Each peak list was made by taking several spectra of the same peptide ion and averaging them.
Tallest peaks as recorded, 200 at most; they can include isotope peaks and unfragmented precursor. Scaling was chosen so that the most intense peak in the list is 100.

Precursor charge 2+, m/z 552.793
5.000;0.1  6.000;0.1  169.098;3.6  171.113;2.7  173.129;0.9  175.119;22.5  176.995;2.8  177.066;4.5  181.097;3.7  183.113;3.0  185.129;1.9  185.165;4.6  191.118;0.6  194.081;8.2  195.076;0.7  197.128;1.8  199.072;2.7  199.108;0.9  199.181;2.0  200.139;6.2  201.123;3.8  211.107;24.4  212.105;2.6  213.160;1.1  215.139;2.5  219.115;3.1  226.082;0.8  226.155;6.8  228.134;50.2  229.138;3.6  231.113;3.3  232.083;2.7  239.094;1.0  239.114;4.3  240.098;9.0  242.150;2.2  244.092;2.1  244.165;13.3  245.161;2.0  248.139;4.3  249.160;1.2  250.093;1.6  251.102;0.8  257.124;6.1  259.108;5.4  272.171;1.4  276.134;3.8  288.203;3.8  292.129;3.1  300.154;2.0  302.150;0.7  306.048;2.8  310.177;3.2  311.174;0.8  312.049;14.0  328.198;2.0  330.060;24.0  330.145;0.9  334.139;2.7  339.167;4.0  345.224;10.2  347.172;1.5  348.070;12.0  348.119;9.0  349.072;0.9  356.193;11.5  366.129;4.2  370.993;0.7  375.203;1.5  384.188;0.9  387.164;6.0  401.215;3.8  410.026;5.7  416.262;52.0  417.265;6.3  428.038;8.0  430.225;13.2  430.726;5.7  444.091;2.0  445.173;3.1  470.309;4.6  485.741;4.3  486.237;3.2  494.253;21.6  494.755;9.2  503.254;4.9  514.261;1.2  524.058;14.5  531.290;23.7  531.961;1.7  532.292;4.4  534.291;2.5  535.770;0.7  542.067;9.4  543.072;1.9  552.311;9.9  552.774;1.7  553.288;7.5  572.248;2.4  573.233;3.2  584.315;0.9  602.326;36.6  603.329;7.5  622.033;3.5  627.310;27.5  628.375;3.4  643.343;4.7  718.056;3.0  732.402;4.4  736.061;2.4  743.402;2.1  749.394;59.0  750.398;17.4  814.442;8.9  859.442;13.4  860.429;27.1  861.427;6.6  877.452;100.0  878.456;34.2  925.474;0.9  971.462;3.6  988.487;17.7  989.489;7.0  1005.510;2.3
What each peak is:
171.113,GI internal
175.119,y_1
191.118,FA-CO internal
200.139,a_2
211.107,b_2-NH3
219.115,FA internal
228.134,b_2
229.138,b_2 isotope
242.150,AGI internal
244.092,DAG internal
248.139,QF-CO internal
257.124,QQ internal
276.134,QF internal
288.203,y_2
328.198,a_3
334.139,FAD internal
339.167,b_3-NH3
345.224,y_3
347.172,QFA internal
356.193,b_3
375.203,y_7 2+
416.262,y_4
417.265,y_4 isotope
430.225,y_8-H2O 2+
430.726,y_8-H2O 2+ isotope
494.253,y_9-H2O 2+
494.755,y_9-H2O 2+ isotope
514.261,y_5-NH3
531.290,y_5
532.292,y_5 isotope
584.315,y_6-H2O
602.326,y_6
603.329,y_6 isotope
749.394,y_7
750.398,y_7 isotope
859.442,y_8-H2O
860.429,y_8-NH3
861.427,y_8-NH3 isotope
877.452,y_8
878.456,y_8 isotope
988.487,y_9-NH3
989.489,y_9-NH3 isotope
1005.510,y_9
Assignment: VQQFADAGIR (very strong, 99%)
Modified residues: none
Formula: C48H77N15O15
Matched intensity: 65%
Bonds covered: 9 of 9
Species: Escherichia coli

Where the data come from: The material is from Escherichia coli. Note that fragmentation was by HCD.